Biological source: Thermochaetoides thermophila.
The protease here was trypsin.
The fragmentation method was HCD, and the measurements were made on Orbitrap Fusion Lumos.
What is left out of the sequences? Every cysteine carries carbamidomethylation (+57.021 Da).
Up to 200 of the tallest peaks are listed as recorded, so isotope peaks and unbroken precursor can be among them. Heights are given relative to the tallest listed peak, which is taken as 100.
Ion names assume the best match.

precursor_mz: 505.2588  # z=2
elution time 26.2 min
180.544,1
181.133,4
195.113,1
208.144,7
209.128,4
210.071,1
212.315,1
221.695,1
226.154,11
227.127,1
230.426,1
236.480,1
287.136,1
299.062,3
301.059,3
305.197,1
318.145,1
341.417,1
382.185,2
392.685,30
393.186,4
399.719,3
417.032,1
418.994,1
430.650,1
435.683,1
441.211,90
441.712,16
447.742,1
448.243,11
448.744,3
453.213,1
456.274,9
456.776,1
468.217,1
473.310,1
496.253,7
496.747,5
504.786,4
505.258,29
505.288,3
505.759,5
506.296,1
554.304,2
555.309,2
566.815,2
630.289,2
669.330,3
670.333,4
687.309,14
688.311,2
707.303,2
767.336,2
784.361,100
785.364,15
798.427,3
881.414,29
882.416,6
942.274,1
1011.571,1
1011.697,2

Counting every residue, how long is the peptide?
8 residues.

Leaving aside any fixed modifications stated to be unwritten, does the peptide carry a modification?
No, there is none to report.

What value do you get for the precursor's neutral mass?
The neutral mass is 1008.503 Da, from (m/z − 1.00728) × 2.

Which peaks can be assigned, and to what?
| m/z | ion |
|---|---|
| 784.361 | y6 |
| 441.211 | y7++ |
| 392.685 | y6++ |
| 505.258 | precursor++ |
| 881.414 | y7 |
| 441.712 | y7++ M+1 |
| 785.364 | y6 M+1 |
| 687.309 | y5 |
| 226.154 | b2 |
| 208.144 | b2-H2O |
| 496.253 | precursor-H2O++ |
| 882.416 | y7 M+1 |
| 505.759 | precursor++ M+1 |
| 496.747 | precursor-NH3++ |
| 393.186 | y6++ M+1 |
| 209.128 | b2-NH3 |
| 630.289 | y4 |
| 688.311 | y5 M+1 |
| 767.336 | y6-NH3 |
| 707.303 | internal PPGYYE |
| 287.136 | y2-NH3 |
| 305.197 | b3-H2O |
| 195.113 | internal PP |
| 318.145 | internal PGY |

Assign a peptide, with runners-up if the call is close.
KPPGYYER, confident

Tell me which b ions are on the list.
b2.

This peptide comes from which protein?
NADH-ubiquinone oxidoreductase-like protein (CTHT_0016630, G0S2B3, Chaetomium thermophilum), residues 169 to 176.

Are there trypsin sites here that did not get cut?
The peptide contains none.